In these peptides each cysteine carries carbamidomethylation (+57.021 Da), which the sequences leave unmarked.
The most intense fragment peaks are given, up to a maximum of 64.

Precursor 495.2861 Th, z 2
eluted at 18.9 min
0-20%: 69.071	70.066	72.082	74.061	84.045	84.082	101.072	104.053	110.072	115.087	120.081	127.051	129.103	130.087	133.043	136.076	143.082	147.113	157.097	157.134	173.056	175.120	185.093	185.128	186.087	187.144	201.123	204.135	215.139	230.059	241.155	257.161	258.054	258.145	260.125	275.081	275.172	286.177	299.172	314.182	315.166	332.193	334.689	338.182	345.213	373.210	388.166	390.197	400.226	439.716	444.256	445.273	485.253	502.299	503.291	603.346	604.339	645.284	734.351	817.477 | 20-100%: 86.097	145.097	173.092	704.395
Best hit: TAITTGLQGK (prob. 99%)
Share of listed intensity explained: 73%; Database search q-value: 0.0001; Neutral mass: 988.558 Da; Order not shown by the fragments: T1-A2
Matched peaks: 74.06 (a1), 84.05 (Q-17 immonium), 84.08 (K-17 immonium), 86.10 (L/I immonium), 101.07 (Q immonium), 129.10 (y1-18), 130.09 (y1-17), 145.10 (a2), 147.11 (y1), 157.13 (int. AI-28), 173.09 (b2), 185.13 (int. AI), 186.09 (int. QG), 187.14 (int. IT-28), 204.14 (y2), 215.14 (int. IT), 260.13 (int. TTG), 286.18 (b3), 299.17 (int. GLQ), 314.18 (y3-18), 315.17 (y3-17), 332.19 (y3), 373.21 (int. ITTG), 445.27 (y4), 502.30 (y5), 603.35 (y6), 704.40 (y7), 817.48 (y8)

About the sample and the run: Apparently 1 µg total protein injected on a Q Exactive with a 12 cm column at room temperature; acetic acid may have been used in extraction. The protein sample was treated with trypsin for digestion. The data were collected using HCD fragmentation.